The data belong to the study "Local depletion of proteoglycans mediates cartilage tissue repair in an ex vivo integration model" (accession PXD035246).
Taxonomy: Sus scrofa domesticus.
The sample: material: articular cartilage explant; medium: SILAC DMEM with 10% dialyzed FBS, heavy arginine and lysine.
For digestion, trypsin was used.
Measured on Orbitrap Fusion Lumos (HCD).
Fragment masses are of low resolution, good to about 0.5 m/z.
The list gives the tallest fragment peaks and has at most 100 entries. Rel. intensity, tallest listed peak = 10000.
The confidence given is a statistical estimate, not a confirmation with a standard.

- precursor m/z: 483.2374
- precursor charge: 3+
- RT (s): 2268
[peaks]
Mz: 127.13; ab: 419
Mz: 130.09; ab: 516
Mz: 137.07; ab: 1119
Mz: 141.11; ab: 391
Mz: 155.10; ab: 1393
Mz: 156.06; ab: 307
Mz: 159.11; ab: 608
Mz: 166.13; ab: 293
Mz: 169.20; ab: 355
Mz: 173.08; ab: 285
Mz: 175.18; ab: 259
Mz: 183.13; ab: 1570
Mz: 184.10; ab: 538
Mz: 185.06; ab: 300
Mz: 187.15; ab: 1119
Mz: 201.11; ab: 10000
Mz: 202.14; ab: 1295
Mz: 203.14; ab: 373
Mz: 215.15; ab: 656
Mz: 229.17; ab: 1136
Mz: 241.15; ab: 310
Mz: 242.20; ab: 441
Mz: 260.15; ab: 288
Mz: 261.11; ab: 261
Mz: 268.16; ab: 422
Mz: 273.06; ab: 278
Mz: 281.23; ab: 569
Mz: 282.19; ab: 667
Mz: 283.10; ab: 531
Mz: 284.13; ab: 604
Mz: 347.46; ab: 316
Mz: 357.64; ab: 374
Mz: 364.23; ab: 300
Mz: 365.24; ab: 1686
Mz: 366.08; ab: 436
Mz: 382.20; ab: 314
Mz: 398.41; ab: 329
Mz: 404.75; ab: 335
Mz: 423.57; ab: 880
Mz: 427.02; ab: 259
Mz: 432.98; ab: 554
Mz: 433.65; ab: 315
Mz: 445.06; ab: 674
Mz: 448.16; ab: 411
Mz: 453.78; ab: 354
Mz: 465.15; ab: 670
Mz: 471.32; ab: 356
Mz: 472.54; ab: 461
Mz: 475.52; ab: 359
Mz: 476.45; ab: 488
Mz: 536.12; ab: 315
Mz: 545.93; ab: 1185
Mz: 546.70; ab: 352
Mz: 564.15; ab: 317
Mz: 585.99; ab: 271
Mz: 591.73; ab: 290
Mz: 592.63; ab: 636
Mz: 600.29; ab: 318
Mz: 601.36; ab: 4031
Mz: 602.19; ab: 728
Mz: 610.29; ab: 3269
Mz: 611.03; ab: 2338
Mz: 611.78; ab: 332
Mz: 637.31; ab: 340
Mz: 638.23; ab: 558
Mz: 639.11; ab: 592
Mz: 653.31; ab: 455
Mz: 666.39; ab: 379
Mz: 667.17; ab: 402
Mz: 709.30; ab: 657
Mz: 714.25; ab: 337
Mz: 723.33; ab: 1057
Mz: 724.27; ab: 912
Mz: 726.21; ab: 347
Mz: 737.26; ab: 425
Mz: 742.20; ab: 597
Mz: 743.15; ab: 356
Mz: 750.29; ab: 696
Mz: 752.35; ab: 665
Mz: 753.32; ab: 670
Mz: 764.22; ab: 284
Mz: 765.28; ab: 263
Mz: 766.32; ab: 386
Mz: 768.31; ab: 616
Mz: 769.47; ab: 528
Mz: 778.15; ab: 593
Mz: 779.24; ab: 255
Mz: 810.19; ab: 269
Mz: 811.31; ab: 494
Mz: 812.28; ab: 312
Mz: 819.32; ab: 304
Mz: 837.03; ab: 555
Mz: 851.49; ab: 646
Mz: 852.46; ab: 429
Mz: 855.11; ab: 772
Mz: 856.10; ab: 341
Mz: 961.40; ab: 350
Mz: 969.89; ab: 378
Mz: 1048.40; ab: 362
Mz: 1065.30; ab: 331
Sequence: DLEEDHAC[+57.0215]IPIK[+8.0142]
Confidence in the match: very strong, 99%
Modifications: carbamidomethylation on C8 and a heavy SILAC label on K12 | Elemental formula: C55[13C]6H98N14[15N]2O22S | Calculated monoisotopic mass: 1446.6904 Da | Mass error: -0.0 ppm | Bond coverage: 8 of 11 | Measured neutral mass: 1446.690 Da | Order not shown by the fragments: D1-L2, A7-I9
Peak identities: 201.11 a(2) | 601.36 y(10)-H2O²⁺ | 610.29 y(10)²⁺ | 365.24 y(3) | 183.13 y(3)²⁺ | 155.10 y(1) | 545.93 y(9)²⁺ | 229.17 b(2) | 137.07 y(1)-H2O | 423.57 y(7)²⁺ | 709.30 y(6) | 366.08 y(3) 13C | 268.16 y(2) | 961.40 y(8)